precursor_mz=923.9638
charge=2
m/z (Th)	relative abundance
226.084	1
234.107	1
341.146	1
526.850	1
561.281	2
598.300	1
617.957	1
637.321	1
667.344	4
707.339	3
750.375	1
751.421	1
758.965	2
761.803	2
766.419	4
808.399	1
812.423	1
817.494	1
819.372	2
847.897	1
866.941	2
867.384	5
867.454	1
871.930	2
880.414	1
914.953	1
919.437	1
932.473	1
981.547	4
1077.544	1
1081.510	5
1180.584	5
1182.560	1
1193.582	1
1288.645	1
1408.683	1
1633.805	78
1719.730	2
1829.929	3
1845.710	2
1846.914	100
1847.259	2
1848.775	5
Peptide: NVPENLVK[hydroxyisobutyryl]C[Carbamidomethyl]FGEQAR
Estimated confidence: 0.40
Alternative assignments: -
Observed mass: 1845.913 Da
Fragment assignments:
707.339 y6
867.384 y7
1081.510 y8
1180.584 y9
1633.805 y13
866.941 y14 2+
667.344 b6
766.419 b7
808.399 y13-H2O 2+
914.953 precursor-H2O 2+
1846.914 precursor
341.146 internal PEN

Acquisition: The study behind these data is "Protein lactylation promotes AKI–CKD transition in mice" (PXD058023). The origin of the sample is Mus musculus. Recorded for this sample: material: kidney. Digestion: trypsin. Acquisition was done on timsTOF Pro. The software merged each recognised isotope cluster into one peak at charge 1.